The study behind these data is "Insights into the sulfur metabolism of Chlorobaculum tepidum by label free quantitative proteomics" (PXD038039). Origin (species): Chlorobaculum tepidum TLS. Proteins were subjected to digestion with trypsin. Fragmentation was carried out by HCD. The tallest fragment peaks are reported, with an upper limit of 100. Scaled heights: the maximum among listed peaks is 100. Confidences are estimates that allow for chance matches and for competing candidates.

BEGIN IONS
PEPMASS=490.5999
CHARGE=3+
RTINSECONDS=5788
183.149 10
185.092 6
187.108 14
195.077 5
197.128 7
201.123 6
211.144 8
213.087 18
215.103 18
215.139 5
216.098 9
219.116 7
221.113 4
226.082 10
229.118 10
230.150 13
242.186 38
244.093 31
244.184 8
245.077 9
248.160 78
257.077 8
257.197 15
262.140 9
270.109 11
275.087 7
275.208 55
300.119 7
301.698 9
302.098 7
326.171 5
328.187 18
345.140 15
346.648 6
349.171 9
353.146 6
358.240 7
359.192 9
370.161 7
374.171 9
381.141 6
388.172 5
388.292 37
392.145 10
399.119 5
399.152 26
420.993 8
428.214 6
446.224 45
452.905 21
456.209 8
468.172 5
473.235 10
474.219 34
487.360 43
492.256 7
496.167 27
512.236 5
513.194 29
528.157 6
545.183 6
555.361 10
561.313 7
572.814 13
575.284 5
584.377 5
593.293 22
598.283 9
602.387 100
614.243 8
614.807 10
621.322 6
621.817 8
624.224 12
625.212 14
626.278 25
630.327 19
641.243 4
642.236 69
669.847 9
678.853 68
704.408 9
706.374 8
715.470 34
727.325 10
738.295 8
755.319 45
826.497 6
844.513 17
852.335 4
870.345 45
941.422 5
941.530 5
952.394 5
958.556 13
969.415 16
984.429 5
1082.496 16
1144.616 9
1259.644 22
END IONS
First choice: IPN(+0.98)GENELDVLKK - 0.99
PTMs: deamidation on N3
Precursor mass error: +0.4 ppm
Matched intensity: 52%
Backbone bonds with an ion: 10 of 12
Protein's organism: Chlorobaculum tepidum
Stretches of unproven order: G4-E5
Assigned peaks: 275.208 -> y2 | 388.292 -> y3 | 487.360 -> y4 | 244.184 -> y4^2 | 602.387 -> y5 | 301.698 -> y5^2 | 715.470 -> y6 | 358.240 -> y6^2 | 844.513 -> y7 | 958.556 -> y8 | 1144.616 -> y10 | 572.814 -> y10^2 | 1259.644 -> y11 | 630.327 -> y11^2 | 678.853 -> y12^2 | 452.905 -> y12^3 | 211.144 -> b2 | 326.171 -> b3 | 512.236 -> b5 | 626.278 -> b6 | 755.319 -> b7 | 1082.496 -> b10 | 257.197 -> y2-H2O | 584.377 -> y5-H2O | 826.497 -> y7-H2O | 941.530 -> y8-NH3 | 621.322 -> y11-H2O^2 | 621.817 -> y11-NH3^2 | 669.847 -> y12-H2O^2 | 738.295 -> b7-NH3 | 183.149 -> a2 | 598.283 -> a6 | 727.325 -> a7 | 270.109 -> internal-PN(+0.98)G | 302.098 -> internal-N(+0.98)GE | 328.187 -> internal-LDV | 399.152 -> internal-PN(+0.98)GE | 513.194 -> internal-PN(+0.98)GEN | 642.236 -> internal-PN(+0.98)GENE